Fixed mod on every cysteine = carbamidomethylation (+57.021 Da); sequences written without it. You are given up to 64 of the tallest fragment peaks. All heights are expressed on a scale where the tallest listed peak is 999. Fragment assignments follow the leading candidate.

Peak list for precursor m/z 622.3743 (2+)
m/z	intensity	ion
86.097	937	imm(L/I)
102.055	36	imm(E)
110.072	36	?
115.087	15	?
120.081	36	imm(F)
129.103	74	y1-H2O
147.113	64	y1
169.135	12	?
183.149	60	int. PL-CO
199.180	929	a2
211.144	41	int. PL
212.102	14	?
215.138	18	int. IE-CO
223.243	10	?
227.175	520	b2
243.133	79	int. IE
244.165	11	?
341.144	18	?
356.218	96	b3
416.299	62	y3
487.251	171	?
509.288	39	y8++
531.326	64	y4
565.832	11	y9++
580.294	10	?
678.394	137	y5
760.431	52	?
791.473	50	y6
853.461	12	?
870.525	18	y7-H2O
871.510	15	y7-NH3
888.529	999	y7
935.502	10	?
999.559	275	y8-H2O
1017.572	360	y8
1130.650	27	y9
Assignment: IIEPLFDRLK (99%)
Formula: C59H98N14O15
Mass error: +0.4 ppm
Explained intensity: 93%
Bonds covered: 8 of 9
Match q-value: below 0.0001
Source protein: Putative Mg-chelatase subunit (NVIE_008220, A0A060HIB4)
Location: 296-305
Taxon: Nitrososphaera viennensis
Measured neutral mass: 1242.734 Da
Residues the ladder does not order: R8-L9

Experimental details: The sample analysed here came from Nitrososphaera viennensis EN76. Sample details: strain: EN76; material: cells; treatment: copper limitation (TETA chelator); time: 13 days; extract: TRIzol protein extract. The peptides result from digestion with trypsin. Tandem mass spectra were obtained on Q Exactive Plus. Fragments with a clear isotope pattern were recalculated as singly charged ions.